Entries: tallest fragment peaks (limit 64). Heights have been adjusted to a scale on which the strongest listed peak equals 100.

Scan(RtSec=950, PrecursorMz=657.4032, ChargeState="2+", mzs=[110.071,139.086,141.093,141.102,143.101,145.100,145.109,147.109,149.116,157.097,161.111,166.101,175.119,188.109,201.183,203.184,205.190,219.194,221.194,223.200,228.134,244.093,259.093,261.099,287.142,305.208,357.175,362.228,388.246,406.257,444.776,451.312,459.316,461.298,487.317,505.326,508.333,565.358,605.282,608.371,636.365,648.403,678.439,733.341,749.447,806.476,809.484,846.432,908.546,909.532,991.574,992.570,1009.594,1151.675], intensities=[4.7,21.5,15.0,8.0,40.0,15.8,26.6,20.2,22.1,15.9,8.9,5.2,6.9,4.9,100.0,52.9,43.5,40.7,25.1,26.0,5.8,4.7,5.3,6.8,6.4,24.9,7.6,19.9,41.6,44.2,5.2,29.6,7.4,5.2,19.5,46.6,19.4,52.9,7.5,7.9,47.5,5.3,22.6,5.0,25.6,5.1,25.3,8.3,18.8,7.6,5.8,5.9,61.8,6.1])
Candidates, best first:
- [iTRAQ8plex]-TVMIGGK[iTRAQ8plex] [99%]
PTMs: an iTRAQ 8-plex tag on the N-terminus and an iTRAQ 8-plex tag on K7; Elemental formula: C44[13C]14H104N14[15N]2O15S; Monoisotopic mass: 1312.7998 Da; Precursor mass error: -6.1 ppm; Share of listed intensity explained: 36%; Bond coverage: 6 of 6; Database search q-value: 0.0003; From protein: Glycogen phosphorylase, muscle form (PYGM, P00489); Residues: 603-609; Taxon: Oryctolagus cuniculus; Order not fixed by the main ion series: none
Peak identities: 451.312 = y1; 508.333 = y2; 565.358 = y3; 678.439 = y4; 809.484 = y5; 908.546 = y6; 406.257 = b1; 505.326 = b2; 636.365 = b3; 749.447 = b4; 806.476 = b5; 487.317 = b2-H2O; 608.371 = a3; 648.403 = prec-H2O++; 228.134 = internal IGG; 305.208 = whole tag

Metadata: Digested with trypsin. The data come from Q Exactive.